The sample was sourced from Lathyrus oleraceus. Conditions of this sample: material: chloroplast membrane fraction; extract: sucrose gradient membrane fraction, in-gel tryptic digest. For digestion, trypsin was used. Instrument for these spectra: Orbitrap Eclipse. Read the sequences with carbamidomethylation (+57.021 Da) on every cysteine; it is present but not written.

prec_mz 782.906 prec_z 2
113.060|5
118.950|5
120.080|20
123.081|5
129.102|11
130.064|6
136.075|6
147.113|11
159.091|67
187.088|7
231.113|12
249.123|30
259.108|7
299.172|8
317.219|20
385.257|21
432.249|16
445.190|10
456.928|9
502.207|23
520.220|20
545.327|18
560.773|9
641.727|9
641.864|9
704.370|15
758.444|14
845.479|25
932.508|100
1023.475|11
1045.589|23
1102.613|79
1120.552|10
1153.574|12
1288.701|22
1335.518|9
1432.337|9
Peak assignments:
mz,ion
147.113,y(1)+
317.219,y(3)+
432.249,y(4)+
545.327,y(5)+
758.444,y(7)+
845.479,y(8)+
932.508,y(9)+
1045.589,y(10)+
1102.613,y(11)+
1288.701,y(12)+
520.220,b(4)+
129.102,y(1)-H2O+
259.108,b(2)-H2O+
445.190,b(3)-H2O+
502.207,b(4)-H2O+
249.123,a(2)+
120.080,F immonium
159.091,W immonium
Suggested sequence: EFWGLSSNVLDGLK
Conf.: firm
Not ruled out: nothing close
Modifications: none | Molecular formula: C72H109N17O22 | Calculated mass: 1563.7933 Da | Cleavages seen: 10 of 13 | Protein: PDZ domain-containing protein (KIW84_075429, A0A9D4VWN6) | Precursor neutral mass: 1563.797 Da | Order not fixed by the main ion series: E1-F2, N8-V9, G12-L13